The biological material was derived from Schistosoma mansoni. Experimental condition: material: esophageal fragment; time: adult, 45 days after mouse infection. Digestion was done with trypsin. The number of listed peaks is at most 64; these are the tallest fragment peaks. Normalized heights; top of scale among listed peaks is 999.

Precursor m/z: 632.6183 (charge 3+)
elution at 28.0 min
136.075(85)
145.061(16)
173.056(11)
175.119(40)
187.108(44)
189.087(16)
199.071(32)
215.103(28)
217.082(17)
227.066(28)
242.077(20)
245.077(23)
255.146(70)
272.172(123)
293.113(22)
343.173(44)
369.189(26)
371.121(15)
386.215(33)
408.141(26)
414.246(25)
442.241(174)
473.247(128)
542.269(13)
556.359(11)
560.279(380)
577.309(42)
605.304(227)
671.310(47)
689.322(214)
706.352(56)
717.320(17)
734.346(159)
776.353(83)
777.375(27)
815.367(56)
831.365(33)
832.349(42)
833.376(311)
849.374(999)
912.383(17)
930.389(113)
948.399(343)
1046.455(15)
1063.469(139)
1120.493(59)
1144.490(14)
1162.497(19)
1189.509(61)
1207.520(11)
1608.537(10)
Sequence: RGEVYEDVDGSESSNPR (confidence 99%)
Modified residues: none
Elemental formula: C76H118N24O33
Calculated mass: 1894.8293 Da
Matched intensity: 97%
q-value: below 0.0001
Protein's organism: Schistosoma mansoni
Order not shown by the fragments: R1-E3
What each peak is: y1 at 175.119 | y2 at 272.172 | y3 at 386.215 | y4 at 473.247 | y5 at 560.279 | y6 at 689.322 | y7 at 776.353 | y8 at 833.376 | y9 at 948.399 | y11 at 1162.497 | b3 at 343.173 | b4 at 442.241 | b5 at 605.304 | b6 at 734.346 | b7 at 849.374 | b9 at 1063.469 | b10 at 1120.493 | b11 at 1207.520 | y2-17 at 255.146 | y3-17 at 369.189 | y5-18 at 542.269 | y6-18 at 671.310 | y8-18 at 815.367 | y9-18 at 930.389 | y11-18 at 1144.490 | b6-17 at 717.320 | b7-18 at 831.365 | b7-17 at 832.349 | b11-18 at 1189.509 | a4 at 414.246 | a5 at 577.309 | a6 at 706.352 | int(GS) at 145.061 | int(DG) at 173.056 | int(DV-28) at 187.108 | int(SE-28) at 189.087 | int(SE-18) at 199.071 | int(DV) at 215.103 | int(SE) at 217.082 | int(ED-18) at 227.066 | int(ED) at 245.077 | int(YE) at 293.113 | int(YED) at 408.141 | imm(Y) at 136.075